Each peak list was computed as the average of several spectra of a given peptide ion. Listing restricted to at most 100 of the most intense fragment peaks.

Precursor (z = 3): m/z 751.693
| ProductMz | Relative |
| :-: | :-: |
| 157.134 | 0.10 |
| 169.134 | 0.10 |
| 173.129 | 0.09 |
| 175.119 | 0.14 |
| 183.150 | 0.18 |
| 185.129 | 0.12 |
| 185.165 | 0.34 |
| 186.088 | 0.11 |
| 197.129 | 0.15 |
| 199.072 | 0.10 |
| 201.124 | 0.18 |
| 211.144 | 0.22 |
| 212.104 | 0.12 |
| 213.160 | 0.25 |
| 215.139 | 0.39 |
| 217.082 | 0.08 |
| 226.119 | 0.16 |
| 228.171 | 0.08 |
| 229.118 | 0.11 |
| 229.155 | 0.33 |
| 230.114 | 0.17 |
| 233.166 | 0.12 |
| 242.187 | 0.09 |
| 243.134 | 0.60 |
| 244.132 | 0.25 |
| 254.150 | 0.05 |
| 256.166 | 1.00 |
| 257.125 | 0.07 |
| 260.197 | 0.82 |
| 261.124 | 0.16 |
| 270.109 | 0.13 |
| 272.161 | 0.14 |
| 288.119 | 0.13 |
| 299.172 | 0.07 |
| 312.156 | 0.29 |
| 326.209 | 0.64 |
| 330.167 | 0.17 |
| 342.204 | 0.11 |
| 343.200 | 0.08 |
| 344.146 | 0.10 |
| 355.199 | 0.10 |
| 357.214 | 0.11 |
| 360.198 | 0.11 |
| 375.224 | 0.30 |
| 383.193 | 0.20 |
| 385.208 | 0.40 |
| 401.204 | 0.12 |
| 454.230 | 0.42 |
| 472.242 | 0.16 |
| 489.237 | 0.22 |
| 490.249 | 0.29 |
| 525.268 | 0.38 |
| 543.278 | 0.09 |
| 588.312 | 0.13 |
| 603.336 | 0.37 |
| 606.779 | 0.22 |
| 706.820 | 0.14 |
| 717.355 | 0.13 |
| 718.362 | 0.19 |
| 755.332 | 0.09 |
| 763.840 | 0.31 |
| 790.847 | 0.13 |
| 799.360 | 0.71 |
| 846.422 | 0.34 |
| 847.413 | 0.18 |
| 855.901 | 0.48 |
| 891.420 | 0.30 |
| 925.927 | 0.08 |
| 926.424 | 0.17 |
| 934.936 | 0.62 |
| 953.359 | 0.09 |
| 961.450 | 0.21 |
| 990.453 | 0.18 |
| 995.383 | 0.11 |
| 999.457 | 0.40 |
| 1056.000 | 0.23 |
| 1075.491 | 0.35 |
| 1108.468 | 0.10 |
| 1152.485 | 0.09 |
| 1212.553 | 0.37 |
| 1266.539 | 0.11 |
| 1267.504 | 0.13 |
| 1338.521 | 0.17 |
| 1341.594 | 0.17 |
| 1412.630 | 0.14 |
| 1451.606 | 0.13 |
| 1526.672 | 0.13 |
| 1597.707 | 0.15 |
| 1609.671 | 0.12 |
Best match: (carb)-VLESAIANAEHNDGADIDDLK
Reliability: 0.99
Modified residues: carbamylation on the N-terminus | Formula: C93H149N27O38 | Calculated mass: 2252.0557 Da | Share of listed intensity explained: 72% | From protein: Large ribosomal subunit protein uL22 (rplV, P61175) | Position in protein: 50-70 | Organism: Escherichia coli
Assignments: y(2) 260.197, y(3) 375.224, y(4) 490.249, y(5) 603.336, y(6) 718.362, y(8) 846.422, y(9) 961.450, y(10) 1075.491, y(11) 1212.553, y(11) 2+ 606.779, y(12) 1341.594, y(13) 1412.630, y(13) 2+ 706.820, y(14) 1526.672, y(14) 2+ 763.840, y(15) 1597.707, y(15) 2+ 799.360, y(16) 2+ 855.901, y(17) 2+ 891.420, y(18) 2+ 934.936, y(19) 2+ 999.457, y(20) 2+ 1056.000, b(2) 256.166, b(3) 385.208, b(4) 472.242, b(5) 543.278, y(2)-H2O 242.187, y(14)-NH3 2+ 755.332, y(15)-NH3 2+ 790.847, y(18)-H2O 2+ 925.927, y(18)-NH3 2+ 926.424, y(19)-H2O 2+ 990.453, b(4)-H2O 454.230, b(5)-H2O 525.268, a(2) 228.171, a(3) 357.214, internal AI-CO 157.134, internal AI 185.129, internal AN 186.088, internal ES-H2O 199.072, internal DI-CO 201.124, internal LE-CO 215.139, internal ES 217.082, internal DI 229.118, internal LE 243.134, internal SAI-H2O 254.150, internal ANA 257.125, internal ESA-H2O 270.109, internal SAI 272.161, internal ESA 288.119, internal IAN 299.172, internal LES-H2O 312.156, internal LES 330.167, internal SAIA 343.200, internal DID 344.146, internal LESA 401.204, y(8) isotope 847.413

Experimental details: The sample derives from Escherichia coli. Dissociation method: HCD.